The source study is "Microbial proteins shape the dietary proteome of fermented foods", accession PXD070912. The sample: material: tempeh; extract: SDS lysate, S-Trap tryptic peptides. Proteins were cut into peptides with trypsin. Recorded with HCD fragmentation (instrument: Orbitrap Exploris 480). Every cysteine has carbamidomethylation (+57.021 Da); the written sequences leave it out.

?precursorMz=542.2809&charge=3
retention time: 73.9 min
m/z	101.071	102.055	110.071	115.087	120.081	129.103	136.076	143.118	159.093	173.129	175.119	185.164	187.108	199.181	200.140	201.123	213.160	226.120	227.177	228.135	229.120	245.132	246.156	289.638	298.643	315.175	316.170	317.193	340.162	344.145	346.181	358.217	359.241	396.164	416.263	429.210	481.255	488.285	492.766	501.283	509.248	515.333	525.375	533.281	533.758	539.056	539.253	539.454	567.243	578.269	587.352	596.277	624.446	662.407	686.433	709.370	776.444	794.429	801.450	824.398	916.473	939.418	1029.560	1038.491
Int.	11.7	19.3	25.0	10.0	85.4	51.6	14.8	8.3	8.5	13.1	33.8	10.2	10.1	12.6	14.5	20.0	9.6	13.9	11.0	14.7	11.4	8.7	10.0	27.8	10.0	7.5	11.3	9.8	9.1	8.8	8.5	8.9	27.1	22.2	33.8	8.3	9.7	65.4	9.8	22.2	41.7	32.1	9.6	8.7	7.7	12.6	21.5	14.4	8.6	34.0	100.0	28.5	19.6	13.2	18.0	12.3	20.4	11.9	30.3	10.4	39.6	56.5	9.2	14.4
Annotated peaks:
mz,ion
102.055,immonium E
110.071,immonium H
173.129,internal IS-CO
175.119,y1
200.140,internal NI-CO
201.123,internal IS
228.135,internal NI
229.120,internal LD
246.156,y2
289.638,b6-H2O^2+
298.643,b6^2+
344.145,internal LDD
346.181,b7-H2O^2+
359.241,y3
396.164,b4
481.255,a5
488.285,y4
509.248,b5
578.269,b6-H2O
587.352,y5
596.277,b6
709.370,b7
801.450,y7
824.398,b8
916.473,y8
939.418,b9
1029.560,y9
1038.491,b10
Top hit: HSGNISLDDVVEIAR (confidence 0.99)
PTMs: none | Mass error: -0.5 ppm | Matched intensity: 55% | Cleavages seen: 11 of 14 | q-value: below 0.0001 | Stretches of unproven order: H1-N4